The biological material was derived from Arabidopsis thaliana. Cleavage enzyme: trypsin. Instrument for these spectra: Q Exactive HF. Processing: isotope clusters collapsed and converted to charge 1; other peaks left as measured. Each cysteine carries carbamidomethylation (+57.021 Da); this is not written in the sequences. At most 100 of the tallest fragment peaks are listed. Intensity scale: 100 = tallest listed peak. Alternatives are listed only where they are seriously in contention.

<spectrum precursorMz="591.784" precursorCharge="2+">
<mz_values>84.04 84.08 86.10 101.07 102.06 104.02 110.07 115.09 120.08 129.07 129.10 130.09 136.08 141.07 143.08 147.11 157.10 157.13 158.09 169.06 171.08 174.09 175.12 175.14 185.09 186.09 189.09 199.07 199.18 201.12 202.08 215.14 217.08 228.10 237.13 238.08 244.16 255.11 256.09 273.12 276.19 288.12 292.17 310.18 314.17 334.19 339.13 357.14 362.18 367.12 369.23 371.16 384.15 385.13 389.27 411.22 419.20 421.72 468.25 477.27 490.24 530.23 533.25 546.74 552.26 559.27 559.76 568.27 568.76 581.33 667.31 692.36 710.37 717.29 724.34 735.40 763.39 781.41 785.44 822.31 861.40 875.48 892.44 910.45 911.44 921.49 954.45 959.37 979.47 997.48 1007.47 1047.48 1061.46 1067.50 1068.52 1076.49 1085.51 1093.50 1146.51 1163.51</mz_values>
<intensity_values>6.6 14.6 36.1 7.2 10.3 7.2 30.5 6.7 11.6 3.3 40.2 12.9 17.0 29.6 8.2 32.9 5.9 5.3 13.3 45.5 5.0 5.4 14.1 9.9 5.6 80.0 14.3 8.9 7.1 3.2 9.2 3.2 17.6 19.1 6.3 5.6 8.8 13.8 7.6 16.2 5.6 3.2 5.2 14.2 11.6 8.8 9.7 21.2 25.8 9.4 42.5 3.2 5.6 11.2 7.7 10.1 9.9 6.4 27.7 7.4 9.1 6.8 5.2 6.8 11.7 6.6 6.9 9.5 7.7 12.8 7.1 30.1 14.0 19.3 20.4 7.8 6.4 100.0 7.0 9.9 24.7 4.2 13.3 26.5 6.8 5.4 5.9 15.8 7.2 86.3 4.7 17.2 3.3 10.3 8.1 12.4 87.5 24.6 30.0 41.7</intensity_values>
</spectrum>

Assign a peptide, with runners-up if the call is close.
ANSEAT(+27.99)LGTYK, very likely

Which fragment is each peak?
m/z 147.11: y1
m/z 310.18: y2
m/z 411.22: y3
m/z 468.25: y4
m/z 581.33: y5
m/z 710.37: y6
m/z 781.41: y7
m/z 910.45: y8
m/z 997.48: y9
m/z 186.09: b2
m/z 273.12: b3
m/z 129.10: y1-H2O
m/z 130.09: y1-NH3
m/z 292.17: y2-H2O
m/z 692.36: y6-H2O
m/z 763.39: y7-H2O
m/z 892.44: y8-H2O
m/z 979.47: y9-H2O
m/z 490.24: y9-H2O++
m/z 169.06: b2-NH3
m/z 255.11: b3-H2O
m/z 256.09: b3-NH3
m/z 384.15: b4-H2O
m/z 385.13: b4-NH3
m/z 158.09: a2
m/z 174.09: int(NS-CO)
m/z 189.09: int(SE-CO)
m/z 199.07: int(SE-H2O)
m/z 202.08: int(NS)
m/z 217.08: int(SE)
m/z 288.12: int(SEA)
m/z 314.17: int(AT(+27.99)L)
m/z 84.04: E-H2O immonium
m/z 84.08: K-NH3 immonium
m/z 86.10: L/I immonium
m/z 102.06: E immonium
m/z 136.08: Y immonium

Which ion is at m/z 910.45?
The ion at m/z 910.45 is y8, corresponding to the last 8 residues (EATLGTYK), charge 1+.

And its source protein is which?
Fructose-bisphosphate aldolase 8, cytosolic (FBA8, Q9LF98), residues 328 to 338 (shared; other genes: 3).